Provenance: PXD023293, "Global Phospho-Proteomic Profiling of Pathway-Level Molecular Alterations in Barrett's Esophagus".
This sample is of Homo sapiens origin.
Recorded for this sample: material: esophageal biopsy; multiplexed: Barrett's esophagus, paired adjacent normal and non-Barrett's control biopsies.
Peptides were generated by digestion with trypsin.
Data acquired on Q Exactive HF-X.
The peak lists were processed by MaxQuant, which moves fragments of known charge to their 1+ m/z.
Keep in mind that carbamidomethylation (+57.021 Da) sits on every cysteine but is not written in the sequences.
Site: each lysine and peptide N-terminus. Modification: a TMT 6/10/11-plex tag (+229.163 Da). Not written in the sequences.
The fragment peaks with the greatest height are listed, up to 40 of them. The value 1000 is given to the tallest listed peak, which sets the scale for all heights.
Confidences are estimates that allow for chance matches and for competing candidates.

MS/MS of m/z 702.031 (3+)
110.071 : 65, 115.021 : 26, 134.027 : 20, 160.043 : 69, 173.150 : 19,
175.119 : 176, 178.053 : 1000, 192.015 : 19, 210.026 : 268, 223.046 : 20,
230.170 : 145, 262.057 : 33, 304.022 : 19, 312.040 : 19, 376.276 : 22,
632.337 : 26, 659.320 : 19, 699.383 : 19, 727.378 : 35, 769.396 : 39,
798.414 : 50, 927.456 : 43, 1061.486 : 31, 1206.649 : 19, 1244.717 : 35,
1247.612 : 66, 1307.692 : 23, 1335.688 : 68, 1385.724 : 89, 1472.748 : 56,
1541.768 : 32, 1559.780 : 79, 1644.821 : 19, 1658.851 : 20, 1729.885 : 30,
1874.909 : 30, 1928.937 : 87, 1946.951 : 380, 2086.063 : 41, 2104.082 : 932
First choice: TEEEKMEHSVAAER - 99%
Bond coverage: 8 of 13 | Species: Homo sapiens | Observed mass: 2103.071 Da
Matched peaks:
imm(H)	110.071
y1	175.119
intact tag	230.170
y6	632.337
y7	769.396
b6	1206.649
a7	1307.692
b7	1335.688
b8	1472.748
b9-H2O	1541.768
b9	1559.780
y12	1644.821
b10	1658.851
b11	1729.885
p	2104.082